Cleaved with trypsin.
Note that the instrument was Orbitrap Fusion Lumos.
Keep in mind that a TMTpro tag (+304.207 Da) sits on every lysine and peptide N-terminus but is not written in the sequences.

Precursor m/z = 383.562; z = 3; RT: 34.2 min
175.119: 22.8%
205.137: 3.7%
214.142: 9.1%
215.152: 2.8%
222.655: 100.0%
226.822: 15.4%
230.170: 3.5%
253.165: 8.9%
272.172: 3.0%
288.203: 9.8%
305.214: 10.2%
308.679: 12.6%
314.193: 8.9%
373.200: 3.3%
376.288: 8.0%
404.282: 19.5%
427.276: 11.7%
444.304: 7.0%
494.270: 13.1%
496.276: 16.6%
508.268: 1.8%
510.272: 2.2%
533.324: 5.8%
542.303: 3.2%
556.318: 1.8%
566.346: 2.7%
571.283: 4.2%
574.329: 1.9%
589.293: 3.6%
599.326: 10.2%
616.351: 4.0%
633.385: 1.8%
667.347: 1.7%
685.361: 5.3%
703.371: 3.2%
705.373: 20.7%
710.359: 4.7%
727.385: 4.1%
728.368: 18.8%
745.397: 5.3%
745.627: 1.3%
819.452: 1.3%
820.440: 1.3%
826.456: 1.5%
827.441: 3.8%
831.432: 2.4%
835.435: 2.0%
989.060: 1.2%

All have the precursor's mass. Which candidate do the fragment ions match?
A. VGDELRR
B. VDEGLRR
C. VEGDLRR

C = VEGDLRR.

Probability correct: 0.95
Fragment assignments: {"175.119": "y1", "444.304": "y3", "222.655": "y3++", "616.351": "y5", "308.679": "y5++", "745.397": "y6", "373.200": "y6++", "404.282": "b1", "533.324": "b2", "705.373": "b4", "314.193": "y2-NH3", "427.276": "y3-NH3", "214.142": "y3-NH3++", "542.303": "y4-NH3", "599.326": "y5-NH3", "727.385": "y6-H2O", "728.368": "y6-NH3", "376.288": "a1", "305.214": "cleaved tag"}